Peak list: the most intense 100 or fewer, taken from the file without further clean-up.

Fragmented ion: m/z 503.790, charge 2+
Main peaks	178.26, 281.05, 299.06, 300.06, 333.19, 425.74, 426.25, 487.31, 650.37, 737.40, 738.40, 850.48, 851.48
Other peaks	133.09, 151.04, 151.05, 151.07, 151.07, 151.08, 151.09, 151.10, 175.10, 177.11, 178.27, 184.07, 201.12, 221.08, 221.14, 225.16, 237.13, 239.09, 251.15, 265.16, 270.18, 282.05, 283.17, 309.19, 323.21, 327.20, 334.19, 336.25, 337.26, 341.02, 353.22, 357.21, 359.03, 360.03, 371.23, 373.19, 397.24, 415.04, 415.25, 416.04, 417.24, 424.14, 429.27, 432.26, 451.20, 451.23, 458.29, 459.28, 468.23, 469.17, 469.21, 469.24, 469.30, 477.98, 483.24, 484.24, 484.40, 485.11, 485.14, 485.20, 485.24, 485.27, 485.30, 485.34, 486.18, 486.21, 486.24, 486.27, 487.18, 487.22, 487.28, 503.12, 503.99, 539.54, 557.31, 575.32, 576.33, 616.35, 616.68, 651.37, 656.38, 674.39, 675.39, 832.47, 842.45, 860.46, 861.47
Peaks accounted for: 333.19: y2; 432.26: y3; 650.37: y5; 737.40: y6; 850.48: y7; 425.74: y7^2; 270.18: b3; 357.21: b4; 575.32: b6; 674.39: b7; 860.46: b8; 832.47: y7-H2O; 486.27: b5-H2O; 557.31: b6-H2O; 656.38: b7-H2O; 842.45: b8-H2O; 334.19: y2+i; 426.25: y7^2+i; 487.28: b5-H2O+i; 651.37: y5+i; 675.39: b7+i; 738.40: y6+i; 851.48: y7+i; 861.47: b8+i
Best match: GVISFAVWK
Assignment confidence: confident
Elemental formula: C50H75N11O11
Theoretical neutral mass: 1005.5648 Da
Bonds covered: 6 of 8
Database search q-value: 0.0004
Protein match: Transmembrane protein 242 (TMEM242, Q9NWH2)
Measured neutral mass: 1005.565 Da
Stretches of unproven order: G1-V2, F5-A6

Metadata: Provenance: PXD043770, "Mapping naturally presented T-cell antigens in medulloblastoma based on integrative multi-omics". Organism of origin: Homo sapiens. Conditions of this sample: material: brain tumor tissue; clinical group: medulloblastoma; extract: HLA class I immunoprecipitation (W6/32). Was there a digestion step? No, the peptides were measured without protease treatment. Tandem mass spectra were obtained on Orbitrap Fusion Lumos by means of CID fragmentation.